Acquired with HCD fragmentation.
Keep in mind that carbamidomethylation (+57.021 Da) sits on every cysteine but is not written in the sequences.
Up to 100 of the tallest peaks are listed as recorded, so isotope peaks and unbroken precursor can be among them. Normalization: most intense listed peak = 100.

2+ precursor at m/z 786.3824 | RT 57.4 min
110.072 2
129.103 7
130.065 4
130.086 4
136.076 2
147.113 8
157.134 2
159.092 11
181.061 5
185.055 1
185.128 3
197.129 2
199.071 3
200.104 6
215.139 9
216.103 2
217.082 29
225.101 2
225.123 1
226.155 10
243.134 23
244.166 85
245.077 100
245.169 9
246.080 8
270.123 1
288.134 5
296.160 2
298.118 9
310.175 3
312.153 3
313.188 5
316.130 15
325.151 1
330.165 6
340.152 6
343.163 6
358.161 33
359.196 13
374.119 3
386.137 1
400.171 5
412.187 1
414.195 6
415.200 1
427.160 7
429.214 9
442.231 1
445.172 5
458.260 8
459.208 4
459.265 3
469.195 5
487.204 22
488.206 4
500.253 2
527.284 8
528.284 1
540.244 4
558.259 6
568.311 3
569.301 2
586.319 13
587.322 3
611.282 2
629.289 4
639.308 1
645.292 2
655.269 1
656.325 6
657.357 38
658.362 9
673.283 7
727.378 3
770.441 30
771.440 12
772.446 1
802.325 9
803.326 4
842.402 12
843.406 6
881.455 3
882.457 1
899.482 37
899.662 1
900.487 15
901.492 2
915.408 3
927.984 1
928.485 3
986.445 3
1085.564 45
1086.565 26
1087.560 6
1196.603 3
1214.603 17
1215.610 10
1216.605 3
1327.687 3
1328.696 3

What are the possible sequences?
DELEWEIAQVDPK (almost certain, 99%)

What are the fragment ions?
129.103 [y1-H2O] | 130.086 [y1-NH3] | 147.113 [y1] | 157.134 [int IA-CO] | 159.092 [imm W] | 185.128 [int IA] | 200.104 [int AQ] | 215.139 [int EL-CO] | 217.082 [a2] | 225.123 [int EL-H2O] | 226.155 [y2-H2O] | 243.134 [int EL] | 244.166 [y2] | 245.077 [b2] | 245.169 [y2 isotope] | 246.080 [b2 isotope] | 288.134 [int EW-CO] | 298.118 [int EW-H2O] | 312.153 [int VDP] | 313.188 [int IAQ] | 316.130 [int EW] | 330.165 [a3] | 340.152 [b3-H2O] | 343.163 [int QVD] | 358.161 [b3] | 359.196 [y3] | 414.195 [int AQVD] | 415.200 [int AQVD isotope] | 427.160 [int EWE-H2O] | 429.214 [int LEW] | 442.231 [int EIAQ] | 445.172 [int EWE] | 458.260 [y4] | 459.208 [a4] | 459.265 [y4 isotope] | 469.195 [b4-H2O] | 487.204 [b4] | 488.206 [b4 isotope] | 500.253 [int WEIA] | 558.259 [int ELEW] | 568.311 [y5-H2O] | 586.319 [y5] | 587.322 [y5 isotope] | 645.292 [a5] | 655.269 [b5-H2O] | 657.357 [y6] | 658.362 [y6 isotope] | 673.283 [b5] | 770.441 [y7] | 771.440 [y7 isotope] | 772.446 [y7 2nd isotope] | 802.325 [b6] | 803.326 [b6 isotope] | 899.482 [y8] | 900.487 [y8 isotope] | 901.492 [y8 2nd isotope] | 915.408 [b7] | 986.445 [b8] | 1085.564 [y9] | 1086.565 [y9 isotope] | 1087.560 [y9 2nd isotope] | 1196.603 [y10-H2O] | 1214.603 [y10] | 1215.610 [y10 isotope] | 1216.605 [y10 2nd isotope] | 1327.687 [y11] | 1328.696 [y11 isotope]

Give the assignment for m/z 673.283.
The peak at m/z 673.283 is the ion b5, which here means the first 5 residues (DELEW), charge 1+.

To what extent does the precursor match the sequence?
Error in ppm: -0.8 (calculated m/z 786.3830).

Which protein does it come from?
Protein canopy homolog 2 (CNPY2, Q9Y2B0), residues 36 to 48.

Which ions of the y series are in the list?
y1, y2, y3, y4, y5, y6, y7, y8, y9, y10 and y11.